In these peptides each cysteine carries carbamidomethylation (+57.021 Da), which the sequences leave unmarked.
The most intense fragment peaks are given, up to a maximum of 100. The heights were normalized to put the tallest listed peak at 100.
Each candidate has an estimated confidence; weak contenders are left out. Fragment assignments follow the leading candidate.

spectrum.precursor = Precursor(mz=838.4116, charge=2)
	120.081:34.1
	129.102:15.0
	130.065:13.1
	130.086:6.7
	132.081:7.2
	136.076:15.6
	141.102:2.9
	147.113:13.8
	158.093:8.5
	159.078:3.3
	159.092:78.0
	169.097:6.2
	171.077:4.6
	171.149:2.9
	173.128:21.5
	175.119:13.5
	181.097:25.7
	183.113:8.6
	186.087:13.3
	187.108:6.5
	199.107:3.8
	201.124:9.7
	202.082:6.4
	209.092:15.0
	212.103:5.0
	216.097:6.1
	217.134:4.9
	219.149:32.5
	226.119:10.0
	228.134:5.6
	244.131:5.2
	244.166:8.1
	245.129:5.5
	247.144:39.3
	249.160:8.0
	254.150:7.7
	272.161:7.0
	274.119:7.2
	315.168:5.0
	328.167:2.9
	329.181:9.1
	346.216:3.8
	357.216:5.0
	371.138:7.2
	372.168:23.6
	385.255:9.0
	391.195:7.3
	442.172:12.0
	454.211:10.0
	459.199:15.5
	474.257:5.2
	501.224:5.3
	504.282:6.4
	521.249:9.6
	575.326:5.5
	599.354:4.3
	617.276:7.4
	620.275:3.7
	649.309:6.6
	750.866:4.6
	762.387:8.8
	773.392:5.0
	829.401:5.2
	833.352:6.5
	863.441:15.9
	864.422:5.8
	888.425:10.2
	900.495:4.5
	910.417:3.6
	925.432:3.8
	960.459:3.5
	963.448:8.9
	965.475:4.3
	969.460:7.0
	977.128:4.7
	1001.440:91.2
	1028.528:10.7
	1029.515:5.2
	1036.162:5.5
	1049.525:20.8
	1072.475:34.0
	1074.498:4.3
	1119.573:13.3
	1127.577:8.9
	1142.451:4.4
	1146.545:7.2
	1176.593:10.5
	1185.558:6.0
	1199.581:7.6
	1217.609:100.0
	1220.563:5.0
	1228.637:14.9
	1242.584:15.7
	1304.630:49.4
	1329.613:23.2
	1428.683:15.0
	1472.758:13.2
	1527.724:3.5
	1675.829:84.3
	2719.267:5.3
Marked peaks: 175.119: y(1) | 521.249: y(4) | 649.309: y(5) | 762.387: y(6) | 863.441: y(7) | 1049.525: y(8) | 1217.609: y(10) | 1304.630: y(11) | 186.087: b(2) | 372.168: b(3) | 459.199: b(4) | 1242.584: b(11) | 442.172: b(4)-NH3 | 158.093: a(2) | 829.401: parent-H2O(2+) | 315.168: int(QSV) | 329.181: int(LQS) | 159.092: imm. W
Top candidate: NAWSPAWTLQSVCR (high, 99%)
PTMs: only the fixed ones
Monoisotopic mass: 1674.7937 Da
Precursor error: +8.9 ppm
Explained intensity: 31%
Cleavages seen: 10 of 13
Order not fixed by the main ion series: N1-A2, P5-A6, V12-C13
Further peaks fit a co-eluting peptide: FVVSGLAPASEYCFK/2 at m/z 837.91, with 147.113: y(1) | 247.144: b(2) | 454.211: y(3) | 617.276: y(4) | 833.352: y(6) | 1001.440: y(8) | 1072.475: y(9) | 1185.558: y(10) | 1329.613: y(12) | 1428.683: y(13)

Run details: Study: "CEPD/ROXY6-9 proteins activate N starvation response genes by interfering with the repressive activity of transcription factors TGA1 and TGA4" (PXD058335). Sample: Arabidopsis thaliana. Proteins were digested with trypsin. The measurements were made on Q Exactive HF. Processing: isotope clusters collapsed and converted to charge 1; other peaks left as measured.